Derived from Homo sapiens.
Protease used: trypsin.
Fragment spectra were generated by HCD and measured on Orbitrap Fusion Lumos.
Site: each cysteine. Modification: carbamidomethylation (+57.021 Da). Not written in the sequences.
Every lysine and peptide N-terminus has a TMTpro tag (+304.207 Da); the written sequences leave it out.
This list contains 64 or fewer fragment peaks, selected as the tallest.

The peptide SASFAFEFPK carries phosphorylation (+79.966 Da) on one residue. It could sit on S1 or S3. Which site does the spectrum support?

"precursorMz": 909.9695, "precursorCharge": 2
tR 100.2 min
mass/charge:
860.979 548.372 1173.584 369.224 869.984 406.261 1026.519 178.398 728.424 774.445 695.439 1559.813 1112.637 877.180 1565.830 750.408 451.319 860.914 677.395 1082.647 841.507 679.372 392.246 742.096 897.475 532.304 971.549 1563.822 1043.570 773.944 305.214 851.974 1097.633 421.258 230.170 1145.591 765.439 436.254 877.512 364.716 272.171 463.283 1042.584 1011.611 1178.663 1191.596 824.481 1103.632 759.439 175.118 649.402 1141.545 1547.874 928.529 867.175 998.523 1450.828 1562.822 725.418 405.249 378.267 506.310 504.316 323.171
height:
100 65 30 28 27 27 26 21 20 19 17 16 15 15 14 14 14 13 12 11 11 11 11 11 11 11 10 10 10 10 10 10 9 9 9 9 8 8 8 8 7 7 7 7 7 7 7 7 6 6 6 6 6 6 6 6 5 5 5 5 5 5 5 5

Evidence: b1 at 392.246 and b2 at 463.283. Fits S3. Does not fit S1. The modification resides on S3; written in full, SAS(ph)FAFEFPK.

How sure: 0.99
Peaks accounted for:
* 860.979 = precursor-H3PO4^2+
* 548.372 = y2
* 1173.584 = b8-H3PO4
* 1026.519 = b7-H3PO4
* 695.439 = y3
* 750.408 = b5-H3PO4
* 451.319 = y1
* 679.372 = b4-H3PO4
* 392.246 = b1
* 897.475 = b6-H3PO4
* 532.304 = b3-H3PO4
* 971.549 = y5
* 305.214 = whole tag
* 463.283 = b2
* 1042.584 = y6
* 824.481 = y4